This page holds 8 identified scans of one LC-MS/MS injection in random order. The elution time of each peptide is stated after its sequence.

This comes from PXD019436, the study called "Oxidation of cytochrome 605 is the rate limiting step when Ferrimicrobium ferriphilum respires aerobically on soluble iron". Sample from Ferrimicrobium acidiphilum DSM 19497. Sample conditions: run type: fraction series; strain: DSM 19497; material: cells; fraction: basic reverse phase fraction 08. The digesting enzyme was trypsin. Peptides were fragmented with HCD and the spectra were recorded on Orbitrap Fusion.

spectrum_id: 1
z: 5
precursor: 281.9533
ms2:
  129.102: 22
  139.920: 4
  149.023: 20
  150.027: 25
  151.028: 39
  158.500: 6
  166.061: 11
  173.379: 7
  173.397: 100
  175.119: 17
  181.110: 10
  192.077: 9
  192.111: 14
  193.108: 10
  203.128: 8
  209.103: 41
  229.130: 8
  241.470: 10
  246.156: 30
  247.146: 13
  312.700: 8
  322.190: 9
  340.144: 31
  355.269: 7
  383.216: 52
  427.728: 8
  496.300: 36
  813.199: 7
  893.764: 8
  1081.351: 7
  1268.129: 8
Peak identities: 175.119 is y1, 192.111 is y3++, 229.130 is y2-NH3, 246.156 is y2, 247.146 is y6+++, 312.700 is y5++, 322.190 is b3, 340.144 is internal AHM, 383.216 is y3, 427.728 is y7++, 496.300 is y4
Top candidate: LAHMVDDKIHAR 0.99
tR = 18.2 min

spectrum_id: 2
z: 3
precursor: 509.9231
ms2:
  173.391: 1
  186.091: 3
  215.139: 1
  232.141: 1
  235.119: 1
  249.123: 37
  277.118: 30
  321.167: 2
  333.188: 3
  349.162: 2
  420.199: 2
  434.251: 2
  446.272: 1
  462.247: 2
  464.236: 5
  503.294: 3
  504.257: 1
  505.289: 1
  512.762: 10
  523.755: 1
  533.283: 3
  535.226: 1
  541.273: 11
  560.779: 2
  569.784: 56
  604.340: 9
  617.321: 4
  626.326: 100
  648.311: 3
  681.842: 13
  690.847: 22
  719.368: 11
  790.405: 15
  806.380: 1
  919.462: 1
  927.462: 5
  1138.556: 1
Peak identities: 215.139 is internal LT, 232.141 is y2, 235.119 is internal PH, 249.123 is a2, 277.118 is b2, 333.188 is y3, 349.162 is internal GGPH, 446.272 is y4, 464.236 is y9++, 503.294 is y5, 512.762 is y10++, 541.273 is y11++, 560.779 is y12-H2O++, 569.784 is y12++, 604.340 is y6, 617.321 is y13-H2O++, 626.326 is y13++, 681.842 is y14-H2O++, 690.847 is y14++, 719.368 is y7, 790.405 is y8, 927.462 is y9, 1138.556 is y12
Top candidate: FEIGGPHADTGLTGR 0.99
tR = 26.6 min

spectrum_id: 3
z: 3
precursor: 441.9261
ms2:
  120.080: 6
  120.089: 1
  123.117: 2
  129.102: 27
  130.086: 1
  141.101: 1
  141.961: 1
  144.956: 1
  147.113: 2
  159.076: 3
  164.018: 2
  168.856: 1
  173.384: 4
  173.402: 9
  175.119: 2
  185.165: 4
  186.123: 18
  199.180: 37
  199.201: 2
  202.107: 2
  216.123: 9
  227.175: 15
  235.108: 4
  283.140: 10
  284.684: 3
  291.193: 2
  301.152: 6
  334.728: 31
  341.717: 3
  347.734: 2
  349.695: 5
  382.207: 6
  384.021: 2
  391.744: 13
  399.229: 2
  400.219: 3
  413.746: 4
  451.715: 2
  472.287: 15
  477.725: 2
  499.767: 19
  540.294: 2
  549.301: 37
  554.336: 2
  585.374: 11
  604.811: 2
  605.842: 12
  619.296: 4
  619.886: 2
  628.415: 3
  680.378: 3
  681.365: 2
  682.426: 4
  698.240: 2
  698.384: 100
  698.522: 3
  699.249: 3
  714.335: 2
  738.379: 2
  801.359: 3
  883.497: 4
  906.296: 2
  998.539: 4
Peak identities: 175.119 is y1, 186.123 is internal GK, 199.180 is a2, 227.175 is b2, 301.152 is internal DGK, 349.695 is y6++, 400.219 is internal VDGK, 413.746 is y7++, 472.287 is y4, 499.767 is y9++, 540.294 is y10-H2O++, 549.301 is y10++, 605.842 is y11++, 680.378 is y6-H2O, 698.384 is y6, 883.497 is y8
Top candidate: LLVDGKPEPISR 0.99
tR = 23.8 min

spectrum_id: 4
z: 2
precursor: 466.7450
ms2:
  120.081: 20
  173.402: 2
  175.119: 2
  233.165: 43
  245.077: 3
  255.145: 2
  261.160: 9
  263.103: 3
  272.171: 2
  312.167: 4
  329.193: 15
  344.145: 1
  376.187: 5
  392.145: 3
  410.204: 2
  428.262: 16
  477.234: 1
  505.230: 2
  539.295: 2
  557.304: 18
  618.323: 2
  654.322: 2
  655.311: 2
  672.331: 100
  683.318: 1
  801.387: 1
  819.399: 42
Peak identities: 120.081 is immonium F, 175.119 is y1, 233.165 is a2, 245.077 is internal DE, 255.145 is y2-NH3, 261.160 is b2, 263.103 is internal FD, 272.171 is y2, 312.167 is y3-NH3, 329.193 is y3, 344.145 is internal DEV, 376.187 is b3, 392.145 is internal FDE, 410.204 is y7++, 428.262 is y4, 477.234 is a4, 505.230 is b4, 539.295 is y5-H2O, 557.304 is y5, 654.322 is y6-H2O, 655.311 is y6-NH3, 672.331 is y6, 801.387 is y7-H2O, 819.399 is y7
Top candidate: LFDEVGPR 0.99
tR = 26.8 min

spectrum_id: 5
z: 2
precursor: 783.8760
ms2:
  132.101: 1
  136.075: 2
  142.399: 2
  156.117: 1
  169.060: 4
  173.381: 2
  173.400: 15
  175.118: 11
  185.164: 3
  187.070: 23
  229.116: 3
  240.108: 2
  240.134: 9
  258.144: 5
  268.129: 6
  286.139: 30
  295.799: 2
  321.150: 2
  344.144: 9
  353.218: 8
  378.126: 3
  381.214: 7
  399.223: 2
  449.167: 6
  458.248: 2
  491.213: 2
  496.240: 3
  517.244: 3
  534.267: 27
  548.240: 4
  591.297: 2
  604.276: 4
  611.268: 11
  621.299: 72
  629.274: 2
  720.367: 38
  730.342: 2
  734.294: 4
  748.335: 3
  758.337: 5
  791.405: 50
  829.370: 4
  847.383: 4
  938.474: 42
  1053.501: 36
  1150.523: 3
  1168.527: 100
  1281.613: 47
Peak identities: 169.060 is b2-H2O, 175.118 is y1, 187.070 is b2, 229.116 is internal ID, 258.144 is a3, 268.129 is b3-H2O, 286.139 is b3, 344.144 is internal IDD, 381.214 is b4-H2O, 399.223 is b4, 449.167 is internal DDFA, 491.213 is internal IDDF, 496.240 is b5-H2O, 517.244 is y4-NH3, 534.267 is y4, 604.276 is y5-NH3, 611.268 is b6-H2O, 621.299 is y5, 629.274 is b6, 720.367 is y6, 758.337 is b7-H2O, 791.405 is y7, 829.370 is b8-H2O, 847.383 is b8, 938.474 is y8, 1053.501 is y9, 1150.523 is y10-H2O, 1168.527 is y10, 1281.613 is y11
Top candidate: EGVIDDFAVSPFDR 0.99
tR = 39.4 min

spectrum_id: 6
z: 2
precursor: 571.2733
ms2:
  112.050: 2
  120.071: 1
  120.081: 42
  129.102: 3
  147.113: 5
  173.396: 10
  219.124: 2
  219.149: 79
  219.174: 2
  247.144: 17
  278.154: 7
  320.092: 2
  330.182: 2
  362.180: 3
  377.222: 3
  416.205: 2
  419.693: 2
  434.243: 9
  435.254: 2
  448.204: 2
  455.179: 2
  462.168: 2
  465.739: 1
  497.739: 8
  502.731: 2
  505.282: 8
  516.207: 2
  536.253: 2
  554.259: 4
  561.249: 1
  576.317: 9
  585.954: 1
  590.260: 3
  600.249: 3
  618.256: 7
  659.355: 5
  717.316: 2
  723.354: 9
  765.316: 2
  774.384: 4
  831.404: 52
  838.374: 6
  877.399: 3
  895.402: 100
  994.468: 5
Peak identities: 120.081 is immonium F, 129.102 is y1-H2O, 147.113 is y1, 219.149 is a2, 247.144 is b2, 278.154 is y2, 320.092 is internal GDM[Oxidation], 330.182 is y7-CH4SO++, 362.180 is y7++, 377.222 is y3, 416.205 is y9-CH4SO++, 419.693 is y8++, 434.243 is y4, 448.204 is y9++, 465.739 is y10-CH4SO++, 497.739 is y10++, 505.282 is y5, 576.317 is y6, 659.355 is y7-CH4SO, 723.354 is y7, 774.384 is y8-CH4SO, 831.404 is y9-CH4SO, 838.374 is y8, 877.399 is y9-H2O, 895.402 is y9, 994.468 is y10
Top candidate: FVGDM[Oxidation]AAGVMK 0.99
tR = 25.2 min

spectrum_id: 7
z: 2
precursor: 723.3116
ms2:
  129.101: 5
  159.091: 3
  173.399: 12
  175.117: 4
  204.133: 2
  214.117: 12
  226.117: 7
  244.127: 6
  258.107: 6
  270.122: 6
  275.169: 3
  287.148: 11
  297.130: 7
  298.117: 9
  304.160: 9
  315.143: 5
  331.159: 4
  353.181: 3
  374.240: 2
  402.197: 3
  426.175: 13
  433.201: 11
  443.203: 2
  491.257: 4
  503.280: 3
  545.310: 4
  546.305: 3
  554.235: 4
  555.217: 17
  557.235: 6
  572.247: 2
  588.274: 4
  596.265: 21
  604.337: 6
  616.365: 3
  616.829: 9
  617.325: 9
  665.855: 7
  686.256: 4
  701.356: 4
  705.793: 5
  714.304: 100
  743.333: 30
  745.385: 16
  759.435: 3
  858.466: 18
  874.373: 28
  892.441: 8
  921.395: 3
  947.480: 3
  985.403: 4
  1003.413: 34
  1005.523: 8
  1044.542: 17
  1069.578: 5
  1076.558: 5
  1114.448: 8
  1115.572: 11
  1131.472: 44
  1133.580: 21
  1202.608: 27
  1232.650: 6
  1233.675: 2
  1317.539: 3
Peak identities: 159.091 is immonium W, 175.117 is y1, 258.107 is internal QE, 287.148 is a2, 297.130 is b2-H2O, 298.117 is b2-NH3, 304.160 is y2, 315.143 is b2, 426.175 is b3-NH3, 433.201 is y3, 443.203 is b3, 554.235 is b4-H2O, 555.217 is b4-NH3, 557.235 is y8-H2O++, 572.247 is b4, 596.265 is y4, 686.256 is b5-NH3, 714.304 is prec-H2O++, 743.333 is y5, 874.373 is y6, 985.403 is y7-H2O, 1003.413 is y7, 1114.448 is y8-NH3, 1131.472 is y8, 1317.539 is y9
Top candidate: QWQEMFYEER 0.99
Probable co-eluting peptide: DKSAWLQALEER [z=2] - 244.127 is b2, 331.159 is b3, 402.197 is b4, 588.274 is b5, 617.325 is y5, 701.356 is b6, 745.385 is y6, 858.466 is y7, 1044.542 is y8, 1115.572 is y9, 1202.608 is y10
tR = 33.5 min

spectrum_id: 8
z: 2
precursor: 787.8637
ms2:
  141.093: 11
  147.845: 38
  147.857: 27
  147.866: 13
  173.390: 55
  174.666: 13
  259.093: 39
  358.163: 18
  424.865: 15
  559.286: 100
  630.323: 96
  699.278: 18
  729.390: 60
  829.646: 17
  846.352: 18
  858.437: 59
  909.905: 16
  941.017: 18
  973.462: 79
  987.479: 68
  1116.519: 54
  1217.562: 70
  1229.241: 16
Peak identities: 259.093 is b2, 358.163 is b3, 559.286 is y5, 630.323 is y6, 699.278 is b6-H2O, 729.390 is y7, 858.437 is y8, 987.479 is y9, 1116.519 is y10, 1217.562 is y11
Top candidate: EEVTEEEVAPSAER 0.99
tR = 22.5 min